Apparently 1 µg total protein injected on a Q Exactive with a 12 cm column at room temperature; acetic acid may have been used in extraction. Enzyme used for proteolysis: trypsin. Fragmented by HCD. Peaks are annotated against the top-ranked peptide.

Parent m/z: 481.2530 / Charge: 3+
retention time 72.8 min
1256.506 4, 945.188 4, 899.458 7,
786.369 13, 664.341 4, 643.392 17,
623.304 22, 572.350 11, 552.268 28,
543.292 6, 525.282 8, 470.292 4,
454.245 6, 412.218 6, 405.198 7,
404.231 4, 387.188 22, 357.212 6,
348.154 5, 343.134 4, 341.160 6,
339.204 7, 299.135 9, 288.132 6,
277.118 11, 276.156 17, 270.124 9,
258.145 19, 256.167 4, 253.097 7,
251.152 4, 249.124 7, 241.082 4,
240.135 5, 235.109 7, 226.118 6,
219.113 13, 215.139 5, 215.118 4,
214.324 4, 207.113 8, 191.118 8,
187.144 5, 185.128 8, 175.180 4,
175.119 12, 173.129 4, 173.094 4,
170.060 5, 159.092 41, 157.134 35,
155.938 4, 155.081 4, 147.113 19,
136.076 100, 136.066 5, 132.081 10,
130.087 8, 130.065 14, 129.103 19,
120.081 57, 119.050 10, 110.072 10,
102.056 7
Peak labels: 147.113: y1 | 276.156: y2 | 405.198: y3 | 552.268: y4 | 623.304: y5 | 786.369: y6 | 899.458: y7 | 185.128: b2 | 543.292: b5 | 129.103: y1-H2O | 130.087: y1-NH3 | 258.145: y2-H2O | 387.188: y3-H2O | 454.245: b4-H2O | 525.282: b5-H2O | 157.134: a2 | 155.081: int. TA-H2O | 173.094: int. TA | 191.118: int. AF-CO | 207.113: int. YA-CO | 219.113: int. AF | 235.109: int. YA | 249.124: int. FE-CO | 270.124: int. WT-H2O | 277.118: int. FE | 288.132: int. WT | 348.154: int. AFE | 102.056: E immonium | 120.081: F immonium | 136.076: Y immonium | 159.092: W immonium
Proposed peptide: ALWTALYAFEEK - 99%
Monoisotopic mass: 1440.7289 Da | Mass error: +5.7 ppm | Explained intensity: 72% | Backbone bonds with an ion: 8 of 11 | Neutral mass: 1440.737 Da